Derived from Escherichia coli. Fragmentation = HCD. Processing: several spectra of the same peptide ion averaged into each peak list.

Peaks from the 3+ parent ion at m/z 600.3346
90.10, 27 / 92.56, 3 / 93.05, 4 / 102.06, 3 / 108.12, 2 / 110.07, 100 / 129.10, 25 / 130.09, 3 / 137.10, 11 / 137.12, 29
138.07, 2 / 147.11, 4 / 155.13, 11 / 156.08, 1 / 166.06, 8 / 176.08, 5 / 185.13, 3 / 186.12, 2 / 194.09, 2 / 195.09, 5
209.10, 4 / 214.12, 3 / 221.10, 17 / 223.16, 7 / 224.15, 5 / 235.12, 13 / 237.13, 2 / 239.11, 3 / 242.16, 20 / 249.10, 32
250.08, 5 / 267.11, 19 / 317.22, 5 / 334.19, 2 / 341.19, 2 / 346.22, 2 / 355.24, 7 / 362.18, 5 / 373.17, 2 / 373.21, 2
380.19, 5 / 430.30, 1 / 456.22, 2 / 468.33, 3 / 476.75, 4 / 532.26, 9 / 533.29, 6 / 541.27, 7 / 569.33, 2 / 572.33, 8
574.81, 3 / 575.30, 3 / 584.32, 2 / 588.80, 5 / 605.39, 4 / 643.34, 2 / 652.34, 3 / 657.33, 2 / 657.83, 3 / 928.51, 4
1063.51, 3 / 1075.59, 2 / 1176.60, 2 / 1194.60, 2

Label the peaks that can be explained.
y1 +K(+8.01) = 155.13 | y2 +S = 242.16 | y3 +I = 355.24 | y4 +I = 468.33 | y5 +H = 605.39 | y10 = 1075.59 | b2 +EH = 267.11 | b3 +L = 380.19 | b10^2+ = 541.27 | b11 +I = 1194.60 | y1-H2O = 137.12 | y2-H2O = 224.15 | b2-H2O = 249.10 | b3-H2O = 362.18 | b5-H2O = 569.33 | b10-H2O = 1063.51 | b10-H2O^2+ = 532.26 | b11-H2O = 1176.60 | b11-H2O^2+ = 588.80 | b12-H2O^2+ = 657.33 | a1 = 102.06 | a2 = 239.11 | HG internal = 195.09 | AH internal = 209.10 | imm(H) = 110.07 | b12-H2O^2+ 13C = 657.83

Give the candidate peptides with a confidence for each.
{"EHLK(+8.01)AHGGENIHIISK(+8.01)": "99%"}